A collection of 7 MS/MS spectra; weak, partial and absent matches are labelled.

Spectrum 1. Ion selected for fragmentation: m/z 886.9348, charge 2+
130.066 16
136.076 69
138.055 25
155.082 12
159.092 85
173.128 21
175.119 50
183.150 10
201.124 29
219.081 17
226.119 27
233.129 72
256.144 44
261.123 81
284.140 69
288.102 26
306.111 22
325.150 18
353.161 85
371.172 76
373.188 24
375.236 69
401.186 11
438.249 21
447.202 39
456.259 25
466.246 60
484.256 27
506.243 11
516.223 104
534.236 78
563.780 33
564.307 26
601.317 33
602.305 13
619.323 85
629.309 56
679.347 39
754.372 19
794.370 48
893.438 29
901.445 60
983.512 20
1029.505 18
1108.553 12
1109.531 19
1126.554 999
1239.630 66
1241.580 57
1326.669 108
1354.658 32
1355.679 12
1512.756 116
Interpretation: AM[+15.9949]SILN[+0.9840]SFVNDIFER
P(correct): 65%
Also possible: AM[+15.9949]SILNSFVN[+0.9840]DIFER - 30%
Peak labels, assuming the first: 155.082 b2-CH4SO | 173.128 int(SI-CO) | 175.119 y1 | 201.124 int(SI) | 219.081 b2 | 288.102 b3-H2O | 306.111 b3 | 401.186 b4-H2O | 563.780 y9++ | 564.307 y4 | 629.309 b6-H2O | 679.347 y5 | 1108.553 y9-H2O | 1109.531 y9-NH3 | 1126.554 y9 | 1241.580 y10 | 1354.658 y11

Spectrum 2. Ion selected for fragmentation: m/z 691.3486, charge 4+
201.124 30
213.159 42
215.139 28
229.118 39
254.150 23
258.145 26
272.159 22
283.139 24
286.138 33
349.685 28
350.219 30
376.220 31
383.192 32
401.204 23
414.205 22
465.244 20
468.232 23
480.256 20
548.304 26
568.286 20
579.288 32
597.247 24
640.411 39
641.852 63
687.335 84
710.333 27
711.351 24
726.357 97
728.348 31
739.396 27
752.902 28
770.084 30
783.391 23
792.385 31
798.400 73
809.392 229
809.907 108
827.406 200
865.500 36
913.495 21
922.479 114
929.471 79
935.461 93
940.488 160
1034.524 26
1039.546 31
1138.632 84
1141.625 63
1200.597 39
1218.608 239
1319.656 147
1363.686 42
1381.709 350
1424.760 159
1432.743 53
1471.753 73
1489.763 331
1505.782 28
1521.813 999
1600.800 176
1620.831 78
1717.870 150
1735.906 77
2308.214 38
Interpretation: unknown

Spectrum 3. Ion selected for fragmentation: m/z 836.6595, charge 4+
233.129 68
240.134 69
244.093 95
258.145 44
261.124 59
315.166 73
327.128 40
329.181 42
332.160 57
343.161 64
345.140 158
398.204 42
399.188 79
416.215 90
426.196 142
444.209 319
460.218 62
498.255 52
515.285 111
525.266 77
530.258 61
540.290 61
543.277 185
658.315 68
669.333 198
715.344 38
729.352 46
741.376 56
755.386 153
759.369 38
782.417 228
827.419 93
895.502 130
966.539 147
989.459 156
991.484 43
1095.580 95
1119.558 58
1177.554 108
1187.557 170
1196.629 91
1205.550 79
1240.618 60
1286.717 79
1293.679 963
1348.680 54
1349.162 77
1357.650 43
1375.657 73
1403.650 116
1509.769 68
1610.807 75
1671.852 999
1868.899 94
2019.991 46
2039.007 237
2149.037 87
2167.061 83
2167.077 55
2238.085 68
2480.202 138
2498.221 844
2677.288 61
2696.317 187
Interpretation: none found

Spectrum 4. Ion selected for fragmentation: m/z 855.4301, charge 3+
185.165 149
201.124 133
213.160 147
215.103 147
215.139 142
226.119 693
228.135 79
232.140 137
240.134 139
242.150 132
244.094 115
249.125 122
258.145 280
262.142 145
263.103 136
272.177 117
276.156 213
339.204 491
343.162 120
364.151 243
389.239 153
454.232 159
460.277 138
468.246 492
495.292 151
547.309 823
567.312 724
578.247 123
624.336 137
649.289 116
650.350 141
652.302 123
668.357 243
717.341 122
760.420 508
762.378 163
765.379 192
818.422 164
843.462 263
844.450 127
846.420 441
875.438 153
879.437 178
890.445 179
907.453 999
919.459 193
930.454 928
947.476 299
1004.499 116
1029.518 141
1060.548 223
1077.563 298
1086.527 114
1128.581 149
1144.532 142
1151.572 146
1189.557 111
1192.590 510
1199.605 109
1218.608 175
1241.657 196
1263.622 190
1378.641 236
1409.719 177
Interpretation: GVPQIEVTFDVDAN[+0.9840]GIM[+15.9949]NVSALEK selected as M+1
P(correct): 90%
Also possible: none close
PTMs: deamidation on N14 and oxidation on M17
Peak labels: 244.094 int(AN[+0.9840]G) | 258.145 y2-H2O | 276.156 y2 | 339.204 int(PQI) | 364.151 int(TFD) | 389.239 y3 | 454.232 y8++ | 460.277 y4 | 468.246 int(PQIE) | 495.292 b5 | 547.309 y5 | 567.312 int(PQIEV) | 624.336 b6 | 668.357 int(PQIEVT) | 760.420 y7 | 843.462 y8-CH4SO | 907.453 y8 | 1077.563 y10 | 1192.590 y11 | 1263.622 y12 | 1378.641 y13

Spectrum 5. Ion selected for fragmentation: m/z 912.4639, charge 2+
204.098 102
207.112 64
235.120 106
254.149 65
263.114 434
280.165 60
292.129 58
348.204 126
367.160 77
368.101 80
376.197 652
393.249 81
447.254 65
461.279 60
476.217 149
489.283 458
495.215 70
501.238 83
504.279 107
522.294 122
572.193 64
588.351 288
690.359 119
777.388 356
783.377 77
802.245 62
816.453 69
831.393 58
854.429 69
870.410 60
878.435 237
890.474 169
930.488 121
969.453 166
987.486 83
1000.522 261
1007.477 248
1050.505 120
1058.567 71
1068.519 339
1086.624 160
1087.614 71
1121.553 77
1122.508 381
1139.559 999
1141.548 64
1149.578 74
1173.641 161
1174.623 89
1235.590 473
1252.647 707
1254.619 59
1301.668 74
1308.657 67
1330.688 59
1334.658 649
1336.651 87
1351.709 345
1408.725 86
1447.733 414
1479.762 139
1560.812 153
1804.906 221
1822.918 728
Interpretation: no confident match

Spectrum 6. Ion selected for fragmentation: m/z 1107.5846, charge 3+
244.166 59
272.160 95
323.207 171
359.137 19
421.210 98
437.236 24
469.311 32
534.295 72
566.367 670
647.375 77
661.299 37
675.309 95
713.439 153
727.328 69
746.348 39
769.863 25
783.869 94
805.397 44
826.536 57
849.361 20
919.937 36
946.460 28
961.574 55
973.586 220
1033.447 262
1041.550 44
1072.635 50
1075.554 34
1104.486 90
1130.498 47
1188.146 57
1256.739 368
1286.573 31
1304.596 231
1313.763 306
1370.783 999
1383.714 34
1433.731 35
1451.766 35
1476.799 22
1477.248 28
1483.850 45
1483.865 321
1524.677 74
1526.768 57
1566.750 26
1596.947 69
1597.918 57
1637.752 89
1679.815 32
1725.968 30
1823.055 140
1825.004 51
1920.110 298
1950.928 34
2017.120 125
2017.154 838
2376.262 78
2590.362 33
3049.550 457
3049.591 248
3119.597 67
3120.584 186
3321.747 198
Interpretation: TVAPSTC[+71.0371]SKPTC[+57.0215]PPPELLGGPSVFIFPPKPK
P(correct): 65%
Also possible: another sequence or form - 35%
Peak labels: 244.166 y2 | 272.160 b3 | 323.207 int(PPK) | 359.137 int(PTC[+57.0215]) | 421.210 int(PPPE) | 437.236 int(PPEL) | 469.311 y4 | 534.295 int(PPPEL) | 566.367 y5 | 647.375 int(PPPELL) | 675.309 int(PSTC[+71.0371]SK) | 713.439 y6 | 946.460 b9 | 973.586 y8 | 1072.635 y9 | 1188.146 y22++ | 1256.739 y11 | 1286.573 b12-H2O | 1304.596 b12 | 1313.763 y12 | 1370.783 y13 | 1476.799 y27++ | 1483.865 y14 | 1596.947 y15 | 1725.968 y16 | 1823.055 y17 | 1920.110 y18 | 1950.928 b18 | 2017.154 y19 | 2590.362 y24 | 3049.591 y28 | 3120.584 y29

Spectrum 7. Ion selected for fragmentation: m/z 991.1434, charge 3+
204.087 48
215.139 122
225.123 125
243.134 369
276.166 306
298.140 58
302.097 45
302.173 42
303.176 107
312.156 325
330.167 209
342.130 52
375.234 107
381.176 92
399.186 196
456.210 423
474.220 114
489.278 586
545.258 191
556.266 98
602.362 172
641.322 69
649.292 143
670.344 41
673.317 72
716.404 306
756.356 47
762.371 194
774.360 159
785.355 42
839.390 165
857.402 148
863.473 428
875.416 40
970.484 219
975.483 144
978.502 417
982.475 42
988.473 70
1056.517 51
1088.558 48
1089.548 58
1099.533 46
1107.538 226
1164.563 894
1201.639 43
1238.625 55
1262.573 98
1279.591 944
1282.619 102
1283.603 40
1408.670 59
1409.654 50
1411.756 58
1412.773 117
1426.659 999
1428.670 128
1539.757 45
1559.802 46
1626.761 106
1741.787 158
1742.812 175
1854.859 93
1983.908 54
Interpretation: [+27.9949]-TLSSGAQTTIEIDSLFDGEDFNINVTR
P(correct): 85%
Also possible: another sequence or form - 15%
PTMs: formylation on the N-terminus
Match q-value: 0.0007
Peak labels: 215.139 a2 | 225.123 b2-H2O | 243.134 b2 | 276.166 y2 | 302.097 int(DGE) | 302.173 a3 | 312.156 b3-H2O | 330.167 b3 | 375.234 y3 | 399.186 b4-H2O | 456.210 b5-H2O | 474.220 b5 | 489.278 y4 | 545.258 b6 | 602.362 y5 | 673.317 b7 | 716.404 y6 | 756.356 b8-H2O | 774.360 b8 | 857.402 b9-H2O | 863.473 y7 | 875.416 b9 | 970.484 b10-H2O | 978.502 y8 | 1099.533 y19++ | 1107.538 y9 | 1164.563 y10 | 1262.573 y11-NH3 | 1279.591 y11 | 1426.659 y12 | 1539.757 y13 | 1626.761 y14 | 1741.787 y15 | 1983.908 y17

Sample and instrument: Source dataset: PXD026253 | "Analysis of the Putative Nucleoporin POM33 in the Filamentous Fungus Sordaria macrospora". The sample under study is from Sordaria macrospora. Proteolytic enzyme: trypsin. Measured on Q Exactive HF. The software merged each recognised isotope cluster into one peak at charge 1.